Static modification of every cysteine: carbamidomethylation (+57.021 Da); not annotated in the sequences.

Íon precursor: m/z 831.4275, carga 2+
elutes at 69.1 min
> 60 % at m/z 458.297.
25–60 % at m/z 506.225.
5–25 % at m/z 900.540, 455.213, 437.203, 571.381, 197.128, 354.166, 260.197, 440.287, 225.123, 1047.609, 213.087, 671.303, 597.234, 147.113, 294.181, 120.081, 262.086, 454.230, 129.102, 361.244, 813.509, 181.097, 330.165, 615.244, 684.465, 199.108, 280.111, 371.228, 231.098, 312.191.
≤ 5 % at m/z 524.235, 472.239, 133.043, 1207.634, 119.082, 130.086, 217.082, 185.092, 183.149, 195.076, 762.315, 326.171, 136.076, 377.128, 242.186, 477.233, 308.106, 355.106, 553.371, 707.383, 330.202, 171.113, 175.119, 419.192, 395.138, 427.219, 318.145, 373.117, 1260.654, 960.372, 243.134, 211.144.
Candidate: (-17.03)-QIETCFSELLPTLK (prob. 0.99)
Modified residues: cyclisation to pyroglutamate on the N-terminus; Elemental formula: C75H120N16O24S; Monoisotopic mass: 1660.8382 Da; Precursor error: +1.3 ppm; Matched intensity: 82%; Bonds covered: 12 of 13; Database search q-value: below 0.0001; From protein: Adenosylmethionine-8-amino-7-oxononanoate aminotransferase (bioA, B6ESC8); Location: 339-352; Precursor neutral mass: 1660.840 Da; Order taken from the database: Q1-I2
Ion assignments:
147.11 y1 +K
260.20 y2 +L
361.24 y3 +T
458.30 y4 +P
571.38 y5 +L
684.47 y6 +L
813.51 y7 +E
900.54 y8 +S
1047.61 y9 +F
1207.63 y10 +C
225.12 b2 +(-17.03)-QI
354.17 b3 +E
455.21 b4 +T
615.24 b5 +C
762.32 b6 +F
129.10 y1-H2O
130.09 y1-NH3
242.19 y2-H2O
440.29 y4-H2O
553.37 y5-H2O
437.20 b4-H2O
597.23 b5-H2O
960.37 b8-H2O
197.13 a2
326.17 a3
427.22 a4
171.11 internal PT-CO
181.10 internal PT-H2O
183.15 internal LP-CO
199.11 internal PT
211.14 internal LP
213.09 internal ET-H2O
217.08 internal SE
231.10 internal ET
243.13 internal IE
262.09 internal TC
280.11 internal CF-CO
294.18 internal LPT-H2O
308.11 internal CF
312.19 internal LPT
330.17 internal SEL
377.13 internal CFS-H2O
395.14 internal CFS
477.23 internal FSEL
120.08 imm(F)
133.04 imm(C(cam))

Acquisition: Species of origin: Aliivibrio salmonicida LFI1238. Experimental condition: strain: LFI1238; medium: minimal medium with 1% beta-chitin as sole carbon source; time: mid-exponential phase. Digestion protease: trypsin. Fragmentation was carried out by HCD, with Q Exactive as the instrument.